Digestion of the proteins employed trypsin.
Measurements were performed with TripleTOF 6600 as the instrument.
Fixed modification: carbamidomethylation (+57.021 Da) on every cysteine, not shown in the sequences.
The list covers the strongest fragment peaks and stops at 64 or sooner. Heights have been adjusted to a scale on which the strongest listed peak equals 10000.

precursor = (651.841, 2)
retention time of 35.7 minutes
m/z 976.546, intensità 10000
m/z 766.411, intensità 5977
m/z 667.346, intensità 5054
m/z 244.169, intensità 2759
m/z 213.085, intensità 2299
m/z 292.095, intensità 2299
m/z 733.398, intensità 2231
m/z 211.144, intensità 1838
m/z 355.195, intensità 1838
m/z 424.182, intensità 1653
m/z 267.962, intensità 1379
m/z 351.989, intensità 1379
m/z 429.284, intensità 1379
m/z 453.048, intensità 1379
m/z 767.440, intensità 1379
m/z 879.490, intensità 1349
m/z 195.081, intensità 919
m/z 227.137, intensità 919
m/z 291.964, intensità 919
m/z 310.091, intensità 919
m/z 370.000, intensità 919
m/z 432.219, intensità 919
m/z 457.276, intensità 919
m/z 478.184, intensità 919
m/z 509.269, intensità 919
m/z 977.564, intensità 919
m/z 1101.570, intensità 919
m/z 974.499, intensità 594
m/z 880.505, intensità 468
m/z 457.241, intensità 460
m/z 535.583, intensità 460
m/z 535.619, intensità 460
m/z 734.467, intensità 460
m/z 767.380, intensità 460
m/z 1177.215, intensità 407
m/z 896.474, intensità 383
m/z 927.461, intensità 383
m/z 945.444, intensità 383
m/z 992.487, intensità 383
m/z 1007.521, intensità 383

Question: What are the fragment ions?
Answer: 244.169 = y2; 667.346 = y5; 766.411 = y6; 879.490 = y7; 976.546 = y8; 213.085 = b2; 424.182 = b4; 227.137 = y2-NH3; 355.195 = y3-H2O; 211.144 = int(PI); 457.276 = int(PIVF)

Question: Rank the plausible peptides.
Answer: DPNPIVFFEPK
Assignment confidence: very strong, 99%
Could also be: none

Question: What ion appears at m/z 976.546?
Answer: The peak at m/z 976.546 is y8: the last 8 residues (PIVFFEPK), charge 1+.

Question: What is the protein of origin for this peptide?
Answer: 3-methyl-2-oxobutanoate dehydrogenase (2-methylpropanoyl-transferring) (LOC101489657, A0A1S2YLH3), residues 201 to 211.

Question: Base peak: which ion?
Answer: Assignment for m/z 976.546: y8, i.e. the last 8 residues (PIVFFEPK), charge 1+.

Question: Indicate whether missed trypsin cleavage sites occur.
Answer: The peptide contains none.